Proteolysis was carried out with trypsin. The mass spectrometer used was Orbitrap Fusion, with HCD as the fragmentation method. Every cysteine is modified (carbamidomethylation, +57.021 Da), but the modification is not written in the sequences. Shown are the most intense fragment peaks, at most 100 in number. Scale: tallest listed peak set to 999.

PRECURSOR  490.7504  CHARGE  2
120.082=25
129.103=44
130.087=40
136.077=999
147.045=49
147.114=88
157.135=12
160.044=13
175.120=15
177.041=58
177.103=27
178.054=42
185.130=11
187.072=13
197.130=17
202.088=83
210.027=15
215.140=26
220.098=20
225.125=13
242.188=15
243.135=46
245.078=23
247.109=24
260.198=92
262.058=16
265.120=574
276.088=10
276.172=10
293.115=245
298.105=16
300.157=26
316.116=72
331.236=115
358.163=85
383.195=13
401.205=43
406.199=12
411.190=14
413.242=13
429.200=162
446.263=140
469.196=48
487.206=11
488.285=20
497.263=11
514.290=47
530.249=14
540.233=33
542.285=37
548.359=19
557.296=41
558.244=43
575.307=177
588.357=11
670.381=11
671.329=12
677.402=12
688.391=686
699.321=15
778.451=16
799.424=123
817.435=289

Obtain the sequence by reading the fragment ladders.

From precursor m/z 490.7504 and charge 2+, the neutral mass comes to 979.486 Da.

Starting from water plus a proton (19.018), the y series reads from the C-terminus:
y1 147.114: +128.096 = K
y2 260.198: +113.084 = L/I
y3 331.236: +71.038 = A
y4 446.263: +115.027 = D
y5 575.307: +129.044 = E
y6 688.391: +113.084 = L/I
y7 817.435: +129.044 = E
Last y ion to whole peptide (MH+): 163.06 = Y

We read the b series from the N-terminus, starting from a proton (1.007):
b2 293.115: +292.108 = a gap, perhaps E + Y
b3 406.199: +113.084 = L/I

Matched to YELEDALK, 979.486 Da calc. The masses do not tell L from I, so that choice is not read from the ladders.

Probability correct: 0.99
Explained peaks: y1 147.114 | y2 260.198 | y3 331.236 | y4 446.263 | y5 575.307 | y6 688.391 | y7 817.435 | b2 293.115 | b3 406.199 | y1-H2O 129.103 | y1-NH3 130.087 | y2-H2O 242.188 | y5-H2O 557.296 | y6-H2O 670.381 | y7-H2O 799.424 | a2 265.120 | int. AL-CO 157.135 | int. AL 185.130 | int. DA 187.072 | int. EL-CO 215.140 | int. EL-H2O 225.125 | int. EL 243.135 | int. ED 245.078 | int. EDA-H2O 298.105 | int. DAL 300.157 | int. EDA 316.116 | int. LED 358.163 | int. LEDA 429.200 | int. ELED 487.206 | imm Y 136.077